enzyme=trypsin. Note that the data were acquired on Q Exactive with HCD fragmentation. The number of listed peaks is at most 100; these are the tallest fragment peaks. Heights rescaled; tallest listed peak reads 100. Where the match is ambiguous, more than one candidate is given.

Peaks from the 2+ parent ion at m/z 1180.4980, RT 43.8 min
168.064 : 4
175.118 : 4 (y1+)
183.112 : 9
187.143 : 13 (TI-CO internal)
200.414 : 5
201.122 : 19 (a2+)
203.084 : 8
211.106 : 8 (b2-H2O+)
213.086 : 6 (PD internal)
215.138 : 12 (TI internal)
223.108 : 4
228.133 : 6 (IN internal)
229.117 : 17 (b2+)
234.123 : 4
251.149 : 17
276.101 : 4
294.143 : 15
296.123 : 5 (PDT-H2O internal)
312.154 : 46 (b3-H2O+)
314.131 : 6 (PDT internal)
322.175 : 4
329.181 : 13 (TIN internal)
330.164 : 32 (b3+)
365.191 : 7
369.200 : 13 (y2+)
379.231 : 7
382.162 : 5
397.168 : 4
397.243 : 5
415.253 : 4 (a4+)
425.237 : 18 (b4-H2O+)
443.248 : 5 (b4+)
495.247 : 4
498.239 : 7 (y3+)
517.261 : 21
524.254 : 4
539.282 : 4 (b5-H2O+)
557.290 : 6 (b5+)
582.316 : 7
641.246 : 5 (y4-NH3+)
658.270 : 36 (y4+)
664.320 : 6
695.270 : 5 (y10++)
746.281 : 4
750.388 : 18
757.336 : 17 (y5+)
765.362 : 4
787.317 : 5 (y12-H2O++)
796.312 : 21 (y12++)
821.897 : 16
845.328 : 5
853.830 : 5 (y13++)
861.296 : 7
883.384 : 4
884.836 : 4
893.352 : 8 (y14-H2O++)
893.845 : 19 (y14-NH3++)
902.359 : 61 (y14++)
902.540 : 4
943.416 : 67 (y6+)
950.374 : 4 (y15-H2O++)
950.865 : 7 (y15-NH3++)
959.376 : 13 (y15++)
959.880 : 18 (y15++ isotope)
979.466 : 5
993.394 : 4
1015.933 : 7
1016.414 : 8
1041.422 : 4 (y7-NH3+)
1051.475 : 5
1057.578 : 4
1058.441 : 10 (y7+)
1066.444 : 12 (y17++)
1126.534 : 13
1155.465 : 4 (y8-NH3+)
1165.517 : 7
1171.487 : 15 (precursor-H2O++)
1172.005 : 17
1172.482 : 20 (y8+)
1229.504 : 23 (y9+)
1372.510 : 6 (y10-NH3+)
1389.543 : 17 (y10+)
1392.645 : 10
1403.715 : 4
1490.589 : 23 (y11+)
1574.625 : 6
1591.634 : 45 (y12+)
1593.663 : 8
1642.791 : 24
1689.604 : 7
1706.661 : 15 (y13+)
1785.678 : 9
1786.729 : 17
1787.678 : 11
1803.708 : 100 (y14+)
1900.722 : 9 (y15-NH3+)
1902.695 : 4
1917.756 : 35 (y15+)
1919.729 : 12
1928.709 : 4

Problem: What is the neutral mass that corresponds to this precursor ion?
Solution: Mass (neutral) 2358.981 Da, computed as (m/z − 1.00728) × 2.

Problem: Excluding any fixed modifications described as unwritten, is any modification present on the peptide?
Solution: Yes, namely carbamidomethylation on C10, carbamidomethylation on C16 and carbamidomethylation on H18.

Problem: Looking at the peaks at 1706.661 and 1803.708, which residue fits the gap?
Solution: The step is 97.047; proline (P) has residue mass 97.053 and matches it.

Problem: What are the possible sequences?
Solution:
#1 EVTINPDTTC[Carbamidomethyl]GNDWVC[Carbamidomethyl]EH[Carbamidomethyl]R (0.90)

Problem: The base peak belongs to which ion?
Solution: The ion at m/z 1803.708 is y14+, corresponding to the last 14 residues (PDTTCGNDWVCEHR), charge 1+.

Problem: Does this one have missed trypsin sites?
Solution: No site was missed.

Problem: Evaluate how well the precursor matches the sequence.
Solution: The error is -6.1 ppm relative to the theoretical m/z of 1180.5051.

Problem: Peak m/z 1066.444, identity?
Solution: The signal at m/z 1066.444 corresponds to y17++, namely the last 17 residues (TINPDTTCGNDWVCEHR), charge 2+.